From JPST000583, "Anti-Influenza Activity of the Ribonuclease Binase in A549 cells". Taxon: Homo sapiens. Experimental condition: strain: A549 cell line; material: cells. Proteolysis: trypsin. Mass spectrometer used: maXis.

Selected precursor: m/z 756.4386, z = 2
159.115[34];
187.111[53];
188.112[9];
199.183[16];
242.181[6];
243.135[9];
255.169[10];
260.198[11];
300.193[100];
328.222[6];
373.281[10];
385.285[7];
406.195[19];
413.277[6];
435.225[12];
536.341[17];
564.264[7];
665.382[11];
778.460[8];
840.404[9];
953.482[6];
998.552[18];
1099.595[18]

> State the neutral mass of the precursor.
1510.863 Da, which is the difference m/z − 1.00728 multiplied by 2.

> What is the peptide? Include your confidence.
SVLLTGYLEYLIK - confident

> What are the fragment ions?
- 159.115: a2+
- 187.111: b2+
- 243.135: LE internal
- 260.198: y2+
- 300.193: b3+
- 328.222: LLT internal
- 373.281: y3+
- 406.195: YLE internal
- 413.277: b4+
- 435.225: LTGY internal
- 536.341: y4+
- 665.382: y5+
- 778.460: y6+
- 998.552: y8+
- 1099.595: y9+

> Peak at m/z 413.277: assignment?
m/z 413.277 is assigned as b4+, that is, the first 4 residues (SVLL), charge 1+.

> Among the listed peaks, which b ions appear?
b2, b3 and b4.

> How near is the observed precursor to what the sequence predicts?
The theoretical m/z is 756.4396, which gives an error of -1.3 ppm.